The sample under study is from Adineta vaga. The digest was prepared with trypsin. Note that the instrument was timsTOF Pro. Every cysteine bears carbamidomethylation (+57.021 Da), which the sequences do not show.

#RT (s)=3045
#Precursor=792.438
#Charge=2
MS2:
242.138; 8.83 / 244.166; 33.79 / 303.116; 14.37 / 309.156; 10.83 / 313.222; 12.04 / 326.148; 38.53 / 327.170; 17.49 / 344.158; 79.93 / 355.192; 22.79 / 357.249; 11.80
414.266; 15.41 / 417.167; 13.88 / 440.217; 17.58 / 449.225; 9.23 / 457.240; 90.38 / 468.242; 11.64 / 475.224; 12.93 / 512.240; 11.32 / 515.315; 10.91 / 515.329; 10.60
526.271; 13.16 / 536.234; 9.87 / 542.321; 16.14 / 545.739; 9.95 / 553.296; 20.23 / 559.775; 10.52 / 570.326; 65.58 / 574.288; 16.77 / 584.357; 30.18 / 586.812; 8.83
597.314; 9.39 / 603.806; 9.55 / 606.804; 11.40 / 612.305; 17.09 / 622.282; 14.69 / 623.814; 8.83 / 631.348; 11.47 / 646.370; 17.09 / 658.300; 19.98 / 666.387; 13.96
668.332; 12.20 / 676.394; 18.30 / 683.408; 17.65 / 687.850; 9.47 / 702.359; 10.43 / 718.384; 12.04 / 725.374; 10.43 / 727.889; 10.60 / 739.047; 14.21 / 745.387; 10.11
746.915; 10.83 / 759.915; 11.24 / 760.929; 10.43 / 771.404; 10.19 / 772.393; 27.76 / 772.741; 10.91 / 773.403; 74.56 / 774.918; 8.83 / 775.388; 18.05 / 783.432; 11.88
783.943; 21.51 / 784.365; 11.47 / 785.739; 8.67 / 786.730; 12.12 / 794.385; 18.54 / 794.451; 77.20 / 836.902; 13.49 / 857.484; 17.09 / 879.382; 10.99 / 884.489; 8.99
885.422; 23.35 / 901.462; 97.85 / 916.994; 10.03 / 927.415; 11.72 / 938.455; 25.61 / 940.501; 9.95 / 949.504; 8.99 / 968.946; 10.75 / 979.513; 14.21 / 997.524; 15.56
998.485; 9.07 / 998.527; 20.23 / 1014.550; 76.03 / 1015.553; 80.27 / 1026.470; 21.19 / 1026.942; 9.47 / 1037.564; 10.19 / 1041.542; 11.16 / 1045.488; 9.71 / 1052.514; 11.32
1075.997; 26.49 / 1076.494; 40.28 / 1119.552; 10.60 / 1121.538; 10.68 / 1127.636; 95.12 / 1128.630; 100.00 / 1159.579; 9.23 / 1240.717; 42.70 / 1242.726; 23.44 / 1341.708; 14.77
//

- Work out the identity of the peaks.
  m/z 244.17: y2
m/z 326.15: b3-H2O
m/z 344.16: b3
m/z 357.25: y3
m/z 414.27: y4
m/z 440.22: b4-NH3
m/z 457.24: b4
m/z 515.32: y5
m/z 553.30: b5-NH3
m/z 570.33: b5
m/z 666.39: b6-NH3
m/z 683.41: b6
m/z 773.40: y7
m/z 783.43: p-H2O++
m/z 794.45: b7-NH3
m/z 901.46: y8
m/z 940.50: b8
m/z 997.52: y9-NH3
m/z 1014.55: y9
m/z 1015.55: y9 iso1
m/z 1052.51: b9-NH3
m/z 1127.64: y10
m/z 1128.63: y10 iso1
m/z 1240.72: y11

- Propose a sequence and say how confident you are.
  NTQIILQEETGIPK
Estimated confidence: almost certain, 99%

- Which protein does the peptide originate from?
  methylmalonyl-CoA mutase (EDS130_LOCUS31879, A0A815FGZ2, Adineta ricciae), residues 396 to 409; it is shared, with other genes numbering 6.

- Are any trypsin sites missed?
  None.

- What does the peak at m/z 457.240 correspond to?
  At m/z 457.240 the ion is b4, which denotes the first 4 residues (NTQI), charge 1+.